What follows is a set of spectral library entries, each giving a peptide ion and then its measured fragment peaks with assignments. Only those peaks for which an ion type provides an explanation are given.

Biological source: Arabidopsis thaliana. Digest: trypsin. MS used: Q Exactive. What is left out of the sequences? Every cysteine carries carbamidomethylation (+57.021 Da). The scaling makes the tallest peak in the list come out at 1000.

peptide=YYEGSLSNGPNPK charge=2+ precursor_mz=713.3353
102.055 <15>[imm(E)] 129.103 <176>[y1-H2O]
130.086 <49>[y1-NH3] 136.076 <1000>[imm(Y)]
147.113 <83>[y1] 201.124 <14>[internal SL]
226.156 <16>[y2-H2O] 244.166 <118>[y2]
265.119 <37>[internal YE-CO] 293.112 <18>[internal YE]
299.139 <415>[a2] 327.134 <60>[b2]
455.260 <34>[y4] 512.282 <72>[y5]
626.327 <53>[y6] 826.441 <26>[y8]
913.467 <15>[y9] 970.495 <111>[y10]
1099.539 <100>[y11]
Reliability: 0.99

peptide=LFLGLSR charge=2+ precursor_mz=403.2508
86.097 <1000>[imm(L/I)] 112.088 <40>[imm(R-NH3)]
120.081 <731>[imm(F)] 143.118 <29>[internal LG-CO]
158.092 <39>[y1-NH3] 171.114 <13>[internal LG]
175.119 <170>[y1] 233.165 <383>[a2]
245.125 <68>[y2-NH3] 261.160 <99>[b2]
358.209 <12>[y3-NH3] 432.257 <226>[y4]
545.342 <387>[y5] 692.410 <77>[y6]
Reliability: 0.95